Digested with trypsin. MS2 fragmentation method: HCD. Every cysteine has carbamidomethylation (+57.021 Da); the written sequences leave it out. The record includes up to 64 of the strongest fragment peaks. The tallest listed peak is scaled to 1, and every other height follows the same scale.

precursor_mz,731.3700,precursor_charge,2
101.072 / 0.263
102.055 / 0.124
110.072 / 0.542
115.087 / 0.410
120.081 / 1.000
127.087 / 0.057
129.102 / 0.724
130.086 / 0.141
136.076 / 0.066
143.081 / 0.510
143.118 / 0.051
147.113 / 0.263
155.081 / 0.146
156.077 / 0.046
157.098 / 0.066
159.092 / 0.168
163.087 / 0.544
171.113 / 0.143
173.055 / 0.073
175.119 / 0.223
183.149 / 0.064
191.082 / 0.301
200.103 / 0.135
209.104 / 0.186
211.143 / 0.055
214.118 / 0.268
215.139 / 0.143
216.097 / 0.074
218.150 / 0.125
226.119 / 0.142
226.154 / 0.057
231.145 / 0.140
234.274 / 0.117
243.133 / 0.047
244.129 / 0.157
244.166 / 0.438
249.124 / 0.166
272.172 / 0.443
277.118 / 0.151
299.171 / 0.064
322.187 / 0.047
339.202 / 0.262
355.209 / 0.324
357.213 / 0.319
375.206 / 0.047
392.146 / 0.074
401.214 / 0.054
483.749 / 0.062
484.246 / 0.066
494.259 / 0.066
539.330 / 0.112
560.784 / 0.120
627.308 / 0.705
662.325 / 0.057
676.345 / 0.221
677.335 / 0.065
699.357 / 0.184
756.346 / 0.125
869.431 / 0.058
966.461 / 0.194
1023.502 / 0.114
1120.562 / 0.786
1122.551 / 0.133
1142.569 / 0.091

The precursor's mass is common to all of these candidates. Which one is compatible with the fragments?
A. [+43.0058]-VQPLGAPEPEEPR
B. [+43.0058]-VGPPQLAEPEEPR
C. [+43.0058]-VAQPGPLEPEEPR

Select C ([+43.0058]-VAQPGPLEPEEPR).

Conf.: 99%
Matched peaks:
mz,ion
1120.562,y10+
627.308,y5+
143.081,b1+
272.172,y2+
115.087,a1+
214.118,b2+
101.072,Imm-Q
175.119,y1+
756.346,y6+
102.055,Imm-E
560.784,y10++
1023.502,y9+
484.246,y8++ M+1
494.259,internal PGPLE
483.749,y8++
869.431,y7+
401.214,y3+